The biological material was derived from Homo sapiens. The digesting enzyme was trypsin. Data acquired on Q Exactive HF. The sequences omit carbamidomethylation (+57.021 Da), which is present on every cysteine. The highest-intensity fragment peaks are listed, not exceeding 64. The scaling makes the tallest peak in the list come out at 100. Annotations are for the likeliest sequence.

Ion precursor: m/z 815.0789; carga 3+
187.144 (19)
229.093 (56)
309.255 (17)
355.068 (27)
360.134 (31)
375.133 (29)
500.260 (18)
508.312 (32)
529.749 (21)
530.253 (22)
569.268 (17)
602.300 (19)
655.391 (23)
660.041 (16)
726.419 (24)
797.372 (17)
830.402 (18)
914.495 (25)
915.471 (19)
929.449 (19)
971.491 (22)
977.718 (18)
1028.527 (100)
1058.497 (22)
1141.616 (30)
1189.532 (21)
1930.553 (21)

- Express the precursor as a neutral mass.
  Neutral mass: 2442.215 Da; formula: (m/z − 1.00728) × 3.

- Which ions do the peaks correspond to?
  b2 229.093
b3 360.134
int NEM 375.133
y4 508.312
b9 2+ 529.749
b9 2+ iso1 530.253
y5 655.391
y6 726.419
y8 914.495
b8 929.449
y9 971.491
y10 1028.527
b9 1058.497
y11 1141.616
b10 1189.532

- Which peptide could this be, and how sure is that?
  NNMLDKVNEMIIGGGMAFTFLK
Match probability: 0.99
Other possibilities: n/a